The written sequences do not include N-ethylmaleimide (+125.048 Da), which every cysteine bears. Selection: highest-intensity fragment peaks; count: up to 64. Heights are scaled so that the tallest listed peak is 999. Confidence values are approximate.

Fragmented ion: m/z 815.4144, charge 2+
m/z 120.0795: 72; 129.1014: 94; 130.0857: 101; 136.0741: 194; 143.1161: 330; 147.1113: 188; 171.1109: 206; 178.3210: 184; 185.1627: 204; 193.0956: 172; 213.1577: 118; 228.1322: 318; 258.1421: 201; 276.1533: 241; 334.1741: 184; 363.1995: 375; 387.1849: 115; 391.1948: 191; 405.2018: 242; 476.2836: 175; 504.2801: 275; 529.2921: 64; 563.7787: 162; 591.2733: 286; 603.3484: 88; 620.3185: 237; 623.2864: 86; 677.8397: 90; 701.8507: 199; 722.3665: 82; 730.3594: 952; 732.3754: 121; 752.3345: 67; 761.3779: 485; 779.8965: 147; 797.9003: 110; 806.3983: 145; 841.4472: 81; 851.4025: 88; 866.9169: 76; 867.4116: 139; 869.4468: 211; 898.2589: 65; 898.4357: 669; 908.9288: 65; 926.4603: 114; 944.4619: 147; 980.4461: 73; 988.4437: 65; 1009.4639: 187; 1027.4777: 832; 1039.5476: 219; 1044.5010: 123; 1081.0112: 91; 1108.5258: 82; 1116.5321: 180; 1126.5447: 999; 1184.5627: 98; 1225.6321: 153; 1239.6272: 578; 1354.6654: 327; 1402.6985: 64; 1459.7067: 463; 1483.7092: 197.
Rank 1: AVGYLVEHGLWEEK
Reliability: secure
Theoretical neutral mass: 1628.8199 Da
Matched intensity: 84%
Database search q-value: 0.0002
Order taken from the database: none
Matched peaks:
y(1)	147.1113
y(2)	276.1533
y(3)	405.2018
y(4)	591.2733
y(6)	761.3779
y(7)	898.4357
y(8)	1027.4777
y(9)	1126.5447
y(9)²⁺	563.7787
y(10)	1239.6272
y(10)²⁺	620.3185
y(11)	1402.6985
y(11)²⁺	701.8507
y(12)	1459.7067
y(12)²⁺	730.3594
y(13)²⁺	779.8965
b(2)	171.1109
b(3)	228.1322
b(4)	391.1948
b(5)	504.2801
b(6)	603.3484
b(8)	869.4468
b(9)	926.4603
b(10)	1039.5476
b(11)	1225.6321
b(12)	1354.6654
b(12)²⁺	677.8397
b(13)	1483.7092
y(1)-H2O	129.1014
y(1)-NH3	130.0857
y(2)-H2O	258.1421
y(3)-H2O	387.1849
y(8)-H2O	1009.4639
y(9)-H2O	1108.5258
a(2)	143.1161
a(4)	363.1995
a(5)	476.2836
a(8)	841.4472
p-H2O²⁺	806.3983
int(LV-CO)	185.1627
int(LV)	213.1577
int(GYL)	334.1741
Imm-Y	136.0741

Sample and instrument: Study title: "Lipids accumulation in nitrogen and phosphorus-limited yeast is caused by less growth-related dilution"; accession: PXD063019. Species listed for the study: Yarrowia lipolytica and Rhodotorula toruloides. Sample details: strain: IFO0880; material: cells; method: label-free data-dependent acquisition, Orbitrap Fusion Lumos. The protease here was trypsin. Fragmentation by HCD.